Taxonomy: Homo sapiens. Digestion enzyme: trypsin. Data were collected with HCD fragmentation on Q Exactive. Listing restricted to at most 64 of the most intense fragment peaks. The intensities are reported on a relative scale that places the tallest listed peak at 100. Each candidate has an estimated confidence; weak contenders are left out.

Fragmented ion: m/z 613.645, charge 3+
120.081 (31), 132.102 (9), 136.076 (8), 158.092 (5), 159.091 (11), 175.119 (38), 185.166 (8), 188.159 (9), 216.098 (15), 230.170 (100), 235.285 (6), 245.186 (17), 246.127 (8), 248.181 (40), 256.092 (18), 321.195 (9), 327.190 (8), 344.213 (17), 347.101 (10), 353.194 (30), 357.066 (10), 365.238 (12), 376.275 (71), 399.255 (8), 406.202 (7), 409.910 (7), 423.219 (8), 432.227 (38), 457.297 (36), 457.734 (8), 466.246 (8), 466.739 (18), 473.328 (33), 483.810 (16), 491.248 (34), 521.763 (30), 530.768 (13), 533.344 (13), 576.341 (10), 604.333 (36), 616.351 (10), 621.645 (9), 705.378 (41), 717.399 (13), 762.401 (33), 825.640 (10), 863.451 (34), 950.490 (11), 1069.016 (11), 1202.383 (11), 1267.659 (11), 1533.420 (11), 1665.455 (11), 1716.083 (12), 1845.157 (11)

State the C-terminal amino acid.
L/I = leucine or isoleucine.

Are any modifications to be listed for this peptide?
Yes, list a TMT 6/10/11-plex tag on the N-terminus, oxidation on M2 and carbamidomethylation on C11.

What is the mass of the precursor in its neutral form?
Take the m/z, subtract 1.00728, multiply what remains by 3, and you get 1837.913 Da.

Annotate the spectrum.
y1 at 132.102 | y2 at 245.186 | b1 at 344.213 | b2 at 491.248 | b3 at 604.333 | b4 at 705.378 | b5 at 762.401 | b6 at 863.451 | b7 at 950.490 | a3 at 576.341 | int(ADC[Carbamidomethyl]) at 347.101 | tag ion at 230.170

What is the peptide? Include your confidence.
[TMT6plex]-NM[Oxidation]ITGTSQADC[Carbamidomethyl]AVLI (almost certain)

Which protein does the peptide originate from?
Elongation factor 1-alpha 1 (EEF1A1, P68104), residues 101 to 115 (not unique: other genes encoding it, 2).

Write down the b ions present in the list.
b1, b2, b3, b4, b5, b6 and b7.

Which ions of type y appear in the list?
y1 and y2.